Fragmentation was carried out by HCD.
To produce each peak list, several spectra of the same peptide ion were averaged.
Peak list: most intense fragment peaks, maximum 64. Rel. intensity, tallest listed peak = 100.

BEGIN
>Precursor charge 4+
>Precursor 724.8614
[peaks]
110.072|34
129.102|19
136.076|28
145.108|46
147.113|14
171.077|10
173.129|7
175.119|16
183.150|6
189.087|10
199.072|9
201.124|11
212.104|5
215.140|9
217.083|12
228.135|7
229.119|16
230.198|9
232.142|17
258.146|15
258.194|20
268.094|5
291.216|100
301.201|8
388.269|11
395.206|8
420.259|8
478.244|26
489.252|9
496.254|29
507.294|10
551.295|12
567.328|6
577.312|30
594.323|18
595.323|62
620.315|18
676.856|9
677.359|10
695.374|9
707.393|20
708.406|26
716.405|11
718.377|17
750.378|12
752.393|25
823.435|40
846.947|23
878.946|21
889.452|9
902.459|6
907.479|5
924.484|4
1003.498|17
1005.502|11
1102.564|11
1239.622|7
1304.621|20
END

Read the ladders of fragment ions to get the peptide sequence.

Precursor at m/z 724.8614 and 4+, hence neutral mass 2895.416 Da.

y ions, from the C-terminus, starting at water plus a proton (19.018):
y1 291.216: +272.198 = K(+144.10)
y2 420.259: +129.043 = E
y3 507.294: +87.035 = S
y4 594.323: +87.029 = S
y5 695.374: +101.051 = T
y6 752.393: +57.019 = G
y7 889.452: +137.059 = H
y8 1003.498: +114.046 = N
y9 1102.564: +99.066 = V
y10 1239.622: +137.058 = H
Step from the final y ion to the whole peptide (MH+): 1656.80 = a gap, not read here

Stepping through the b ions from the N-terminus, beginning from a proton (1.007):
b1 232.142: +231.135 = S with the terminal +144.10
b2 395.206: +163.064 = Y
b3 496.254: +101.048 = T
b4 595.323: +99.069 = V
b5 708.406: +113.083 = L/I
b6 823.435: +115.029 = D
b7 924.484: +101.049 = T

Across the two ladders, b 924.484 to the complement of y 1239.622: 733.33 = a gap, not read here

Partial sequence: [iTRAQ4plex]-SYTVLDT{733.33}HVNHGTSSEK[iTRAQ4plex]. Each L may be isoleucine.

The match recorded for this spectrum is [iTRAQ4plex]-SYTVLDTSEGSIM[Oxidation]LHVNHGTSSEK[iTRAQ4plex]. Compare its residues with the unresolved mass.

Gap 733.33 -> SEGSIM[Oxidation]L (733.332)
Calculated mass 2895.416 Da; observed 2895.416 Da.

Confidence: 0.99
Labelled peaks:
* 110.072 = immonium H
* 136.076 = immonium Y
* 145.108 = tag ion
* 171.077 = internal TS-H2O
* 173.129 = internal TV-CO
* 189.087 = internal TS
* 199.072 = internal DT-H2O
* 201.124 = internal TV
* 217.083 = internal DT
* 229.119 = internal LD
* 232.142 = b1
* 258.146 = internal GSI
* 291.216 = y1
* 395.206 = b2
* 420.259 = y2
* 478.244 = b3-H2O
* 496.254 = b3
* 507.294 = y3
* 567.328 = a4
* 577.312 = b4-H2O
* 594.323 = y4
* 595.323 = b4
* 620.315 = y10^2
* 676.856 = y11^2
* 677.359 = y5-H2O
* 695.374 = y5
* 708.406 = b5
* 718.377 = y12-CH4SO^2
* 750.378 = y12^2
* 752.393 = y6
* 823.435 = b6
* 846.947 = y15-CH4SO^2
* 878.946 = y15^2
* 889.452 = y7
* 924.484 = b7
* 1003.498 = y8
* 1102.564 = y9
* 1239.622 = y10